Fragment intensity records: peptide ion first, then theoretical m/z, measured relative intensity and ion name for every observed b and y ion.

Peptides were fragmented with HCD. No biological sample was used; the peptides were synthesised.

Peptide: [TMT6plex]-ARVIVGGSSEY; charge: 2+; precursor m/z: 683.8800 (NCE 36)
<peaks>
pic 182.081 intensité 0.59 = y1
pic 301.207 intensité 0.07 = b1
pic 311.124 intensité 0.04 = y2
pic 384.768 intensité 0.08 = b5++
pic 413.279 intensité 0.11 = b6++
pic 441.790 intensité 0.20 = b7++
pic 457.308 intensité 0.13 = b2
pic 485.306 intensité 0.42 = b8++
pic 528.822 intensité 0.53 = b9++
pic 556.377 intensité 0.07 = b3
pic 593.343 intensité 1.00 = b10++
pic 669.461 intensité 0.19 = b4
pic 698.299 intensité 0.05 = y7
pic 768.529 intensité 0.15 = b5
pic 825.551 intensité 0.14 = b6
pic 882.572 intensité 0.24 = b7
pic 969.604 intensité 0.23 = b8
pic 1056.636 intensité 0.26 = b9
pic 1066.553 intensité 0.07 = y10
pic 1185.679 intensité 0.21 = b10
</peaks>

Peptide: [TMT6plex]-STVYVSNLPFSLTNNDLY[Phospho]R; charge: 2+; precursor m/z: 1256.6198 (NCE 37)
<peaks>
pic 175.119 intensité 0.30 = y1
pic 317.202 intensité 0.32 = b1
pic 418.149 intensité 0.06 = y2
pic 418.250 intensité 0.63 = b2
pic 517.318 intensité 0.89 = b3
pic 531.233 intensité 0.57 = y3
pic 646.260 intensité 0.06 = y4
pic 680.382 intensité 1.00 = b4
pic 760.303 intensité 0.07 = y5
pic 779.450 intensité 0.51 = b5
pic 866.482 intensité 0.22 = b6
pic 874.345 intensité 0.09 = y6
pic 975.393 intensité 0.08 = y7
pic 980.525 intensité 0.49 = b7
pic 1093.609 intensité 0.33 = b8
pic 1419.630 intensité 0.31 = y11
pic 1532.714 intensité 0.05 = y12
pic 1733.789 intensité 0.06 = y14
</peaks>

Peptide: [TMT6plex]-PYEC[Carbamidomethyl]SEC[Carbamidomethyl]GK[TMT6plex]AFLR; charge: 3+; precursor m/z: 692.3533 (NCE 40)
<peaks>
pic 175.119 intensité 1.00 = y1
pic 288.203 intensité 0.13 = y2
pic 435.271 intensité 0.04 = y3
pic 460.798 intensité 0.06 = y6++
pic 490.286 intensité 0.21 = b2
pic 506.309 intensité 0.17 = y4
pic 540.813 intensité 0.15 = y7++
pic 619.329 intensité 0.35 = b3
pic 728.866 intensité 0.13 = y10++
pic 779.360 intensité 0.12 = b4
pic 785.376 intensité 0.15 = b9++
pic 820.894 intensité 0.16 = b10++
pic 866.392 intensité 0.09 = b5
pic 874.919 intensité 0.08 = y12++
pic 920.588 intensité 0.06 = y6
pic 950.971 intensité 0.14 = b12++
pic 995.434 intensité 0.15 = b6
pic 1080.619 intensité 0.07 = y7
pic 1212.486 intensité 0.05 = b8
pic 1296.693 intensité 0.09 = y9
pic 1456.724 intensité 0.12 = y10
pic 1585.766 intensité 0.07 = y11
</peaks>

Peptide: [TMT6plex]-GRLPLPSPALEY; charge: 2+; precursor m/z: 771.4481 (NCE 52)
<peaks>
pic 182.081 intensité 0.57 = y1
pic 287.192 intensité 0.27 = b1
pic 432.287 intensité 0.23 = b6++
pic 443.293 intensité 1.00 = b2
pic 475.803 intensité 0.20 = b7++
pic 524.329 intensité 0.13 = b8++
pic 556.377 intensité 0.17 = b3
pic 559.848 intensité 0.03 = b9++
pic 653.430 intensité 0.20 = b4
pic 766.514 intensité 0.40 = b5
pic 863.566 intensité 0.07 = b6
pic 950.598 intensité 0.10 = b7
pic 1047.651 intensité 0.07 = b8
</peaks>

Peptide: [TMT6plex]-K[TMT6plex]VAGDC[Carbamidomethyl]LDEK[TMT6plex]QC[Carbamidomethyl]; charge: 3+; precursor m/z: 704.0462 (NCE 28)
<peaks>
pic 179.048 intensité 0.23 = y1
pic 294.218 intensité 0.08 = b1++
pic 307.107 intensité 0.04 = y2
pic 343.752 intensité 0.08 = b2++
pic 379.270 intensité 0.19 = b3++
pic 465.295 intensité 1.00 = b5++
pic 545.310 intensité 0.15 = b6++
pic 587.428 intensité 0.04 = b1
pic 601.852 intensité 0.19 = b7++
pic 659.365 intensité 0.50 = b8++
pic 664.365 intensité 0.19 = y3
pic 723.887 intensité 0.12 = b9++
pic 793.408 intensité 0.23 = y4
pic 902.516 intensité 0.08 = b10++
pic 908.435 intensité 0.12 = y5
pic 929.582 intensité 0.04 = b5
pic 966.545 intensité 0.04 = b11++
pic 1181.549 intensité 0.15 = y7
</peaks>

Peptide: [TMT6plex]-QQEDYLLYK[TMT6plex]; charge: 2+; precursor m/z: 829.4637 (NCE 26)
<peaks>
pic 358.229 intensité 0.52 = b1
pic 376.276 intensité 0.61 = y1
pic 486.287 intensité 0.20 = b2
pic 539.339 intensité 0.61 = y2
pic 615.330 intensité 0.27 = b3
pic 652.423 intensité 0.41 = y3
pic 730.357 intensité 1.00 = b4
pic 765.507 intensité 0.23 = y4
pic 893.420 intensité 0.37 = b5
pic 928.570 intensité 0.75 = y5
pic 1006.504 intensité 0.45 = b6
pic 1043.597 intensité 0.23 = y6
pic 1119.588 intensité 0.53 = b7
pic 1172.640 intensité 0.21 = y7
pic 1282.652 intensité 0.34 = b8
pic 1300.699 intensité 0.44 = y8
</peaks>

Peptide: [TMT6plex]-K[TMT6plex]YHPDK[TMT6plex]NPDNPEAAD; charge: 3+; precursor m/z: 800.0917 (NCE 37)
<peaks>
pic 134.045 intensité 0.07 = y1
pic 205.082 intensité 0.11 = y2
pic 276.119 intensité 0.04 = y3
pic 294.218 intensité 0.11 = b1++
pic 375.749 intensité 0.24 = b2++
pic 444.279 intensité 1.00 = b3++
pic 502.214 intensité 0.18 = y5
pic 550.319 intensité 0.41 = b5++
pic 587.428 intensité 0.20 = b1
pic 728.948 intensité 0.07 = b6++
pic 750.491 intensité 0.17 = b2
pic 785.969 intensité 0.37 = b7++
pic 887.550 intensité 0.41 = b3
pic 892.009 intensité 0.48 = b9++
pic 949.030 intensité 0.41 = b10++
pic 1062.078 intensité 0.05 = b12++
pic 1099.630 intensité 0.13 = b5
pic 1511.718 intensité 0.04 = y12
</peaks>

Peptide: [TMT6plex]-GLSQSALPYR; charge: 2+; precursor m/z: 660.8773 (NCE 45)
<peaks>
pic 175.119 intensité 1.00 = y1
pic 287.192 intensité 0.51 = b1
pic 338.182 intensité 0.06 = y2
pic 400.276 intensité 0.39 = b2
pic 435.235 intensité 0.46 = y3
pic 487.308 intensité 0.32 = b3
pic 548.319 intensité 0.11 = y4
pic 615.366 intensité 0.45 = b4
pic 619.356 intensité 0.08 = y5
pic 702.398 intensité 0.88 = b5
pic 706.388 intensité 0.09 = y6
pic 773.435 intensité 0.61 = b6
pic 834.447 intensité 0.04 = y7
pic 886.520 intensité 0.12 = b7
pic 921.479 intensité 0.10 = y8
pic 1034.563 intensité 0.05 = y9
</peaks>

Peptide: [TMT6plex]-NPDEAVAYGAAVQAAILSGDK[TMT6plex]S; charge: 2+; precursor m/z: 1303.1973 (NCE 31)
<peaks>
pic 344.213 intensité 0.83 = b1
pic 441.266 intensité 0.05 = b2
pic 463.308 intensité 1.00 = y2
pic 556.293 intensité 0.72 = b3
pic 578.335 intensité 0.09 = y3
pic 635.356 intensité 0.31 = y4
pic 685.335 intensité 0.37 = b4
pic 722.388 intensité 0.55 = y5
pic 756.373 intensité 0.54 = b5
pic 835.472 intensité 0.56 = y6
pic 855.441 intensité 0.85 = b6
pic 926.478 intensité 0.67 = b7
pic 948.556 intensité 0.24 = y7
pic 1019.593 intensité 0.26 = y8
pic 1089.541 intensité 0.46 = b8
pic 1090.631 intensité 0.29 = y9
pic 1131.594 intensité 0.08 = y21++
pic 1146.563 intensité 0.14 = b9
pic 1217.600 intensité 0.23 = b10
pic 1218.689 intensité 0.29 = y10
pic 1250.676 intensité 0.20 = b21++
pic 1288.637 intensité 0.21 = b11
pic 1317.758 intensité 0.14 = y11
pic 1387.706 intensité 0.14 = b12
pic 1388.795 intensité 0.20 = y12
pic 1459.832 intensité 0.06 = y13
pic 1515.764 intensité 0.05 = b13
pic 1516.853 intensité 0.23 = y14
pic 1586.801 intensité 0.04 = b14
pic 1657.838 intensité 0.02 = b15
pic 1679.917 intensité 0.07 = y15
pic 1750.954 intensité 0.05 = y16
pic 1770.922 intensité 0.02 = b16
pic 1884.006 intensité 0.02 = b17
</peaks>

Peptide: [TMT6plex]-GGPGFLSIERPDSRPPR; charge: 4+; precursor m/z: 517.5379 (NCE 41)
<peaks>
pic 175.119 intensité 0.10 = y1
pic 185.116 intensité 0.04 = y3++
pic 272.172 intensité 0.03 = y2
pic 287.192 intensité 0.03 = b1
pic 306.682 intensité 1.00 = y5++
pic 344.213 intensité 0.11 = b2
pic 369.224 intensité 0.22 = y3
pic 412.722 intensité 0.02 = y7++
pic 498.287 intensité 0.26 = b4
pic 575.313 intensité 0.02 = y15+++
pic 612.358 intensité 0.03 = y5
pic 622.353 intensité 0.03 = b10++
pic 645.356 intensité 0.17 = b5
pic 655.352 intensité 0.04 = y11++
pic 711.894 intensité 0.01 = y12++
pic 728.393 intensité 0.27 = b12++
pic 758.440 intensité 0.03 = b6
pic 845.472 intensité 0.02 = b7
</peaks>

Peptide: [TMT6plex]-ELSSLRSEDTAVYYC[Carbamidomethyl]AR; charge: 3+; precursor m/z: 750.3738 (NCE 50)
<peaks>
pic 175.119 intensité 0.84 = y1
pic 246.156 intensité 0.22 = y2
pic 359.213 intensité 1.00 = b1
pic 406.187 intensité 0.12 = y3
pic 458.277 intensité 0.06 = b6++
pic 472.297 intensité 0.57 = b2
pic 559.329 intensité 0.60 = b3
pic 566.314 intensité 0.10 = b8++
pic 569.250 intensité 0.15 = y4
pic 623.827 intensité 0.66 = b9++
pic 646.361 intensité 0.61 = b4
pic 674.351 intensité 0.16 = b10++
pic 709.870 intensité 0.10 = b11++
pic 732.313 intensité 0.13 = y5
pic 759.445 intensité 0.14 = b5
pic 902.419 intensité 0.07 = y7
pic 1003.467 intensité 0.11 = y8
</peaks>

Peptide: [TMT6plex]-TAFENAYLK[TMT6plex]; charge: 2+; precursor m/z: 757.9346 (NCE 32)
<peaks>
pic 331.218 intensité 0.56 = b1
pic 376.276 intensité 1.00 = y1
pic 402.255 intensité 0.50 = b2
pic 489.360 intensité 0.45 = y2
pic 549.323 intensité 0.36 = b3
pic 652.423 intensité 0.38 = y3
pic 678.366 intensité 0.47 = b4
pic 723.460 intensité 0.29 = y4
pic 792.409 intensité 0.36 = b5
pic 837.503 intensité 0.36 = y5
pic 863.446 intensité 0.40 = b6
pic 966.546 intensité 0.25 = y6
pic 1026.509 intensité 0.39 = b7
pic 1113.614 intensité 0.27 = y7
pic 1139.593 intensité 0.22 = b8
pic 1184.651 intensité 0.27 = y8
</peaks>